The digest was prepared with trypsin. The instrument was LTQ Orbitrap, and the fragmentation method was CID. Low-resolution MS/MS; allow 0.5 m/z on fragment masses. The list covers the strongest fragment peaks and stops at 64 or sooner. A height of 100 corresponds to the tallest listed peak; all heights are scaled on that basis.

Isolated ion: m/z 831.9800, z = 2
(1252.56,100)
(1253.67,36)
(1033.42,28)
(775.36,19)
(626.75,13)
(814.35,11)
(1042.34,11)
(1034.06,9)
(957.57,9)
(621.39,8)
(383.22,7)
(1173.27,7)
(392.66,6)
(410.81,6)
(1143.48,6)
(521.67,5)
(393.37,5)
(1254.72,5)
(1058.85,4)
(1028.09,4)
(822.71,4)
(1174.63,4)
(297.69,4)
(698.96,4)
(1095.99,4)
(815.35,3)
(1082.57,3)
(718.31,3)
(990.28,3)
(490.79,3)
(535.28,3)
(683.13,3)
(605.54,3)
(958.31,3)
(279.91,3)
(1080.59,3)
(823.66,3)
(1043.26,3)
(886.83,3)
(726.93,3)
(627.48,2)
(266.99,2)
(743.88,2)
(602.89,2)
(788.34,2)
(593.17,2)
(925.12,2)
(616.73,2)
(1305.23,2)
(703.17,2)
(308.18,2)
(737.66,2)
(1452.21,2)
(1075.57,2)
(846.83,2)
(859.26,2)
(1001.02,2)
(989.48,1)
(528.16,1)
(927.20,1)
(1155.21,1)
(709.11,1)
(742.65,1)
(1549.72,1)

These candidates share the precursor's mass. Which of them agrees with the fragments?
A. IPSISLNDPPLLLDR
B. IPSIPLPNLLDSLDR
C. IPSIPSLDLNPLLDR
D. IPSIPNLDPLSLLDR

B, namely IPSIPLPNLLDSLDR. Matches (b and y ions) = 10 for A, 16 for B, 11 for C and 11 for D.

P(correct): 99%
Annotated peaks:
ion	m/z
y9	1042.34
y9^2	521.67
y11	1252.56
y11^2	626.75
y12^2	683.13
y13^2	726.93
y14^2	775.36
b6	621.39
b3-H2O	279.91
b8-H2O	814.35
a4	383.22
prec-H2O^2	822.71
y9 iso1	1043.26
y11 iso1	1253.67